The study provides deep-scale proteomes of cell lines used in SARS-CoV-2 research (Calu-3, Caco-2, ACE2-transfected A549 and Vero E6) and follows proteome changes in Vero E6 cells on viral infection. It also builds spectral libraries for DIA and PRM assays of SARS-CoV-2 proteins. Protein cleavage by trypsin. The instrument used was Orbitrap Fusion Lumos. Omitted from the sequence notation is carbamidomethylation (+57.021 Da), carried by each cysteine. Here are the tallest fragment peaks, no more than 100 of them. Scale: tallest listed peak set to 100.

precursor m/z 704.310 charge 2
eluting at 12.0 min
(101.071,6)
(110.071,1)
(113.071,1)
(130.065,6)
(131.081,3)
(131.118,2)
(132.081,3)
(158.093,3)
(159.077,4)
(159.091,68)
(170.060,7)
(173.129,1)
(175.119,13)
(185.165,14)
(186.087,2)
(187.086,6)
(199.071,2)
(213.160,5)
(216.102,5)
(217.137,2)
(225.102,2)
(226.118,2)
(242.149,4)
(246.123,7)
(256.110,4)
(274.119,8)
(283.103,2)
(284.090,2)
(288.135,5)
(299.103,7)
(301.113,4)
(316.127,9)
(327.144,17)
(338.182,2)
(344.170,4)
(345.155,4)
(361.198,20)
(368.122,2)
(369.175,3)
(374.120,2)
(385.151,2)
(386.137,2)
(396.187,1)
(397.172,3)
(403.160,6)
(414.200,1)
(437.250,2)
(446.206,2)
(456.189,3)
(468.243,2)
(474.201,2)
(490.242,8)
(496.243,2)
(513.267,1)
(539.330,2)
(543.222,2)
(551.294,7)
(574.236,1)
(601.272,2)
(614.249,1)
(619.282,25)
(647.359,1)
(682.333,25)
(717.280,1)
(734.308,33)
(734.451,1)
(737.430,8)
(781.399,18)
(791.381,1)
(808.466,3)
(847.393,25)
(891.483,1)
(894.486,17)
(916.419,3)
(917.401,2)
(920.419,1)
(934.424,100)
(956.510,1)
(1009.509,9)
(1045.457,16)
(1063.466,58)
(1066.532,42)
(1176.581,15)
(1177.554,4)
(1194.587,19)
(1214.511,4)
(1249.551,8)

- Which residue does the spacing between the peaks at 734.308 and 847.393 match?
  Gap: 113.085 | Match: leucine or isoleucine (L/I) | Residue mass: 113.084

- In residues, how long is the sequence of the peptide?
  11 residues.

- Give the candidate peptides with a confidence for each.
    ASWESLDEEWR: 99%

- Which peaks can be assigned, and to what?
  934.424: y7
159.091: imm W
1063.466: y8
734.308: y5
619.282: y4
847.393: y6
361.198: y2
327.144: b3-18
1045.457: y8-18
175.119: y1
316.127: int(WE)
274.119: int(SW)
1249.551: y9
490.242: y3
246.123: int(SW-28)
403.160: int(SWE)
288.135: int(WE-28)
344.170: y2-17
159.077: b2
345.155: b3
256.110: int(SW-18)
131.081: a2
916.419: y7-18
158.093: y1-17
456.189: b4-18
917.401: y7-17
385.151: int(SWE-18)
374.120: int(DEE)
601.272: y4-18
474.201: b4
543.222: b5-18
446.206: a4
717.280: y5-17

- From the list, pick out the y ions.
  y1, y2, y3, y4, y5, y6, y7, y8 and y9.